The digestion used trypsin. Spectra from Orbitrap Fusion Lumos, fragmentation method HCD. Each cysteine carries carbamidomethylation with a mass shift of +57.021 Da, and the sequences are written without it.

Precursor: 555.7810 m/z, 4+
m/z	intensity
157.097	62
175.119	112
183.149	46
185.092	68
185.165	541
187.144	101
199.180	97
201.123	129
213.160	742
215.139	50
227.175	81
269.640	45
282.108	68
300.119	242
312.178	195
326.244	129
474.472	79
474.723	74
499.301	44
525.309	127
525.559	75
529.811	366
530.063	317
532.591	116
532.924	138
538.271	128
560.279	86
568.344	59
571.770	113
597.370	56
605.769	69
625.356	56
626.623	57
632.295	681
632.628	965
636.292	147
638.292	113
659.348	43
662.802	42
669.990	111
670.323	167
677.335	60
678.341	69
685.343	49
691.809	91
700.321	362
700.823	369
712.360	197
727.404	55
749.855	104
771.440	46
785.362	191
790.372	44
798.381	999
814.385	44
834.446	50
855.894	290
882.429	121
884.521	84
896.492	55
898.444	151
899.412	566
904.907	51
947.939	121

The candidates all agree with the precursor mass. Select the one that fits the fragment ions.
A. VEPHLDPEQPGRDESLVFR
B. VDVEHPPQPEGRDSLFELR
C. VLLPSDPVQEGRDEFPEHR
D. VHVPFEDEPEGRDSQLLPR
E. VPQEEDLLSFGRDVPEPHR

Option: C; peptide: VLLPSDPVQEGRDEFPEHR. Matched b and y ions per candidate: 3 for A, 2 for B, 20 for C, 1 for D and 4 for E.

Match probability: 0.99
Fragment annotation:
m/z 157.10: PS-28 internal
m/z 175.12: y1
m/z 185.09: PS internal
m/z 185.17: a2
m/z 199.18: LL-28 internal
m/z 213.16: b2
m/z 227.18: LL internal
m/z 269.64: y4^2+
m/z 282.11: PSD-18 internal
m/z 300.12: PSD internal
m/z 312.18: y2
m/z 326.24: b3
m/z 474.47: y16^4+
m/z 474.72: y16^4+ isotope
m/z 532.59: y13^3+
m/z 532.92: y13^3+ isotope
m/z 538.27: y4
m/z 571.77: y9^2+
m/z 625.36: b6
m/z 632.30: y16^3+
m/z 632.63: y16^3+ isotope
m/z 636.29: y10^2+
m/z 669.99: y17^3+
m/z 670.32: y17^3+ isotope
m/z 685.34: y5
m/z 691.81: y11-17^2+
m/z 700.32: y11^2+
m/z 700.82: y11^2+ isotope
m/z 749.86: y12^2+
m/z 798.38: y13^2+
m/z 814.39: y6
m/z 855.89: y14^2+
m/z 899.41: y15^2+
m/z 947.94: y16^2+